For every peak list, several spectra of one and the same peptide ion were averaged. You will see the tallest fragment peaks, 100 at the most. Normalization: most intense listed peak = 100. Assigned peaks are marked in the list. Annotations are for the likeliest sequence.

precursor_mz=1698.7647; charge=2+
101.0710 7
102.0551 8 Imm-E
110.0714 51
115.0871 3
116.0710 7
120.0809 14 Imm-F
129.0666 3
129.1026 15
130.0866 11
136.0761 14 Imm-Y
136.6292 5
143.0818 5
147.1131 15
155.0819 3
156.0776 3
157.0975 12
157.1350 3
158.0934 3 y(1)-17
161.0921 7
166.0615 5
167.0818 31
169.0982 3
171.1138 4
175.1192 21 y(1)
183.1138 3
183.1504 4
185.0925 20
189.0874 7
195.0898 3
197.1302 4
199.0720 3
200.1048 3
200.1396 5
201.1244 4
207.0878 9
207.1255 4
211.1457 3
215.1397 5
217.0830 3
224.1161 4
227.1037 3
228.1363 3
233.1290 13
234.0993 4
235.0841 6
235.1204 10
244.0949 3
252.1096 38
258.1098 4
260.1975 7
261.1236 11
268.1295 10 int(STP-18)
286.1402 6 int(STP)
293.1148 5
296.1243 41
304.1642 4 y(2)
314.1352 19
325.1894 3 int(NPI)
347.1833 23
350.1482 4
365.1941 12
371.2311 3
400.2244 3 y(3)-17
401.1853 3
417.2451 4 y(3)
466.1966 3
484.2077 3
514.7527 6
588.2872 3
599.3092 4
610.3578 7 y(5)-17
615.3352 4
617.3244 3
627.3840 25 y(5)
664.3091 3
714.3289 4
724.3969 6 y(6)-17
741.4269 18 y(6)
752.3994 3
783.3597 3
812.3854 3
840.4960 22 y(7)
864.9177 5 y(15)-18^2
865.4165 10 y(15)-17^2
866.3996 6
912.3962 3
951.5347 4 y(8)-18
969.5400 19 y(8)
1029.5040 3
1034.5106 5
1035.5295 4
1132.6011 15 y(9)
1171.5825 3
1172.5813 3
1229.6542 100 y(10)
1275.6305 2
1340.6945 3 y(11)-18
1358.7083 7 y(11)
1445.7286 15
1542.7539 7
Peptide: NDLSYAGNFLNM(+15.99)M(+15.99)FSTPCEPYEVNPILER (0.85); or another sequence or form (0.15)
PTMs: oxidation on M12 and oxidation on M13
Elemental formula: C149H222N36O49S3
Taxon: Escherichia coli
Order not shown by the fragments: N1-C18, P25-I26

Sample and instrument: The sample was prepared from Escherichia coli. Peptide fragmentation: HCD.